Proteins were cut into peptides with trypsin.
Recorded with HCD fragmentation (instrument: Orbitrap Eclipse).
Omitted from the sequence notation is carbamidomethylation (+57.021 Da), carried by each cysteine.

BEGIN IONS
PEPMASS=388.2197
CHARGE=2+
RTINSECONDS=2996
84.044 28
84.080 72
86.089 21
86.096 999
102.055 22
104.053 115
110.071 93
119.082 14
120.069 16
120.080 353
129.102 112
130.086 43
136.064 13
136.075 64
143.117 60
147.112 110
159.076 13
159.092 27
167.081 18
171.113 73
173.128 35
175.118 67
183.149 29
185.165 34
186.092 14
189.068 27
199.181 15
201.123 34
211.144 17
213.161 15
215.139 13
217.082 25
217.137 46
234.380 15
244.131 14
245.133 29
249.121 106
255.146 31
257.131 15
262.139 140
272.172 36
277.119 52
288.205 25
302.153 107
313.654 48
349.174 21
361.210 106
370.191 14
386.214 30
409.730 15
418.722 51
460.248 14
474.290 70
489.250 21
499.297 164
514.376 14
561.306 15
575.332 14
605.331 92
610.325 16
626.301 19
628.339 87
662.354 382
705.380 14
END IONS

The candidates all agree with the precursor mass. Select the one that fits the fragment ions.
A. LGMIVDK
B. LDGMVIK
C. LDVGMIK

A = LGMIVDK.

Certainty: very high
Identified fragments: 147.112 y1; 262.139 y2; 361.210 y3; 474.290 y4; 605.331 y5; 662.354 y6; 171.113 b2; 302.153 b3; 129.102 y1-18; 130.086 y1-17; 244.131 y2-18; 143.117 a2; 185.165 int(IV-28); 189.068 int(GM); 213.161 int(IV); 217.137 int(MI-28); 245.133 int(MI); 84.080 immonium K-17; 86.096 immonium L/I; 104.053 immonium M